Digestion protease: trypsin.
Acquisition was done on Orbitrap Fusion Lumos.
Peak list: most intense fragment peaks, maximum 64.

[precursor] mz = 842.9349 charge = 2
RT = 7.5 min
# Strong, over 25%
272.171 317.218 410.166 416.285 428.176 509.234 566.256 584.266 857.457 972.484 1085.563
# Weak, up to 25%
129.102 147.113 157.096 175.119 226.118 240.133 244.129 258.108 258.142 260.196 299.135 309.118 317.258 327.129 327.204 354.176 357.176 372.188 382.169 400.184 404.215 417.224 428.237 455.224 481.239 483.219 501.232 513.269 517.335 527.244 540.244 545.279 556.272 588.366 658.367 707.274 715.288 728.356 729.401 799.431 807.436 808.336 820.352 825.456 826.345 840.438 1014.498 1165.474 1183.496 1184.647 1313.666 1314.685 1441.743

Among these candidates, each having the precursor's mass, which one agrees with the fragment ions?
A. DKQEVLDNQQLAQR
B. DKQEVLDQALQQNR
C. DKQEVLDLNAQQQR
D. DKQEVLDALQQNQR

B, sequence DKQEVLDQALQQNR. Ion matches (b and y): 10 for A, 14 for B, 10 for C and 12 for D.

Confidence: very strong
Assignments: 175.119 = y1, 417.224 = y3, 545.279 = y4, 658.367 = y5, 729.401 = y6, 857.457 = y7, 972.484 = y8, 1085.563 = y9, 1184.647 = y10, 1313.666 = y11, 1441.743 = y12, 244.129 = b2, 372.188 = b3, 501.232 = b4, 840.438 = y7-NH3, 226.118 = b2-H2O, 354.176 = b3-H2O, 483.219 = b4-H2O, 357.176 = internal QEV